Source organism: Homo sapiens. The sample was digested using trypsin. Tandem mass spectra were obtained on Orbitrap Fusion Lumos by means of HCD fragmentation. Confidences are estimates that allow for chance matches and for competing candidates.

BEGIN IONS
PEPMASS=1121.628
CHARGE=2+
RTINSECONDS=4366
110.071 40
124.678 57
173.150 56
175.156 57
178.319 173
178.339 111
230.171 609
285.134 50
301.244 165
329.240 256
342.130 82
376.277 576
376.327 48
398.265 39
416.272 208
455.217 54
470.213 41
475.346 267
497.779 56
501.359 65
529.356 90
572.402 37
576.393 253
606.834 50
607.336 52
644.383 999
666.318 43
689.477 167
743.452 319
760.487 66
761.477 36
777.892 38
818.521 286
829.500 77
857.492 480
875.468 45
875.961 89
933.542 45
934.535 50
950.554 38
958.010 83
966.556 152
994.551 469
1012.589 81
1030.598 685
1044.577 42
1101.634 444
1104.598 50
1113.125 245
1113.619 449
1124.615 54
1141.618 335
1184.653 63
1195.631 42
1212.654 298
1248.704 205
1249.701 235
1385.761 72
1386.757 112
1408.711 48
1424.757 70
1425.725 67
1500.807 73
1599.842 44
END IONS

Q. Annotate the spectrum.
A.
- 376.277: y1+ +K[TMT6plex]
- 475.346: y2+ +V
- 576.393: y3+ +T
- 689.477: y4+ +L
- 818.521: y5+ +E
- 933.542: y6+ +D
- 1030.598: y7+ +P
- 1101.634: y8+ +A
- 1248.704: y9+ +F
- 1385.761: y10+ +H
- 329.240: b1+ +[TMT6plex]-V
- 416.272: b2+ +S
- 529.356: b3+ +L
- 644.383: b4+ +D
- 743.452: b5+ +V
- 857.492: b6+ +N
- 994.551: b7+ +H
- 1141.618: b8+ +F
- 1212.654: b9+ +A
- 606.834: b9++
- 1424.757: b11+ +PD
- 1012.589: y7-H2O+
- 398.265: b2-H2O+
- 1195.631: b9-NH3+
- 301.244: a1+
- 501.359: a3+
- 829.500: a6+
- 966.556: a7+
- 1113.125: precursor-NH3++
- 285.134: HF internal
- 342.130: PDE internal
- 455.217: PDEL internal
- 470.213: NHFA internal
- 110.071: immonium H
- 230.171: whole tag
- 607.336: b9++ isotope
- 1113.619: precursor-NH3++ isotope
- 1249.701: y9+ isotope
- 1386.757: y10+ isotope

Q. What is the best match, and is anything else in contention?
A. [TMT6plex]-VSLDVNHFAPDELTVK[TMT6plex] 0.99

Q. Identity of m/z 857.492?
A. The ion b6+ accounts for m/z 857.492: the first 6 residues (VSLDVN), charge 1+.

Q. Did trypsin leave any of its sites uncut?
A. None were missed.